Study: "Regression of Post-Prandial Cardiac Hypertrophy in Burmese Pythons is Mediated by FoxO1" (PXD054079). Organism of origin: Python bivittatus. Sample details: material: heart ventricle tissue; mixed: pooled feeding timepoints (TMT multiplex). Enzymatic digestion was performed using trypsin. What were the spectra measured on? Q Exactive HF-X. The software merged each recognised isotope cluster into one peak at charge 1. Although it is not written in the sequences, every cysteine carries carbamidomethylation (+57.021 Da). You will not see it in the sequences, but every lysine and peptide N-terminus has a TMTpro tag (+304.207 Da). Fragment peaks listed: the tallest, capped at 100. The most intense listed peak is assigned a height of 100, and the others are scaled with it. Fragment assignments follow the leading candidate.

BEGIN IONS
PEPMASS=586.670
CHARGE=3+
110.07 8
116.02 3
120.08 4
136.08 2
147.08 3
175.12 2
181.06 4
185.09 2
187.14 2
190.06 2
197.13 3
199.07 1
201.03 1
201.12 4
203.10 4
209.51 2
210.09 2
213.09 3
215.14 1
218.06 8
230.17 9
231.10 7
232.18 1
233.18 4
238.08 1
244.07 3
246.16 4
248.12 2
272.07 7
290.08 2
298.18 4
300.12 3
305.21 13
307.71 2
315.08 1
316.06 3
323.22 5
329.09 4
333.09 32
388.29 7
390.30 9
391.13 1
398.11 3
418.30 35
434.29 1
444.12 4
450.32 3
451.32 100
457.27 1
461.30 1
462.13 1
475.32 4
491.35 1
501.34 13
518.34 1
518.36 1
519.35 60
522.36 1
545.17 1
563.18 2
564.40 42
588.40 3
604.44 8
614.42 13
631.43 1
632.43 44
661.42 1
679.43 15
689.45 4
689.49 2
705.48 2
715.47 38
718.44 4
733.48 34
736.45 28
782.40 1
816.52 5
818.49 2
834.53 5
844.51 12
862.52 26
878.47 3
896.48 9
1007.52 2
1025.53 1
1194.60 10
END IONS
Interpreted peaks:
451.32: y1
564.40: y2
679.43: y3
736.45: y4
896.48: y5
1025.53: y6
418.30: b1
519.35: b2
632.43: b3
733.48: b4
862.52: b5
1194.60: b8
434.29: y1-NH3
661.42: y3-H2O
718.44: y4-H2O
878.47: y5-H2O
1007.52: y6-H2O
501.34: b2-H2O
614.42: b3-H2O
715.47: b4-H2O
844.51: b5-H2O
390.30: a1
491.35: a2
604.44: a3
705.48: a4
834.53: a5
187.14: int TI-CO
190.06: int CG-CO
197.13: int TI-H2O
203.10: int TE-CO
213.09: int TE-H2O
215.14: int TI
218.06: int CG
231.10: int TE
272.07: int EC-H2O
290.08: int EC
333.09: int CGD
391.13: int TEC
462.13: int ECGD
305.21: tag ion
ID: ITITECGDLK
Match probability: 99%
Modifications: only the fixed ones
Formula: C64[13C]14H134N14[15N]4O24S
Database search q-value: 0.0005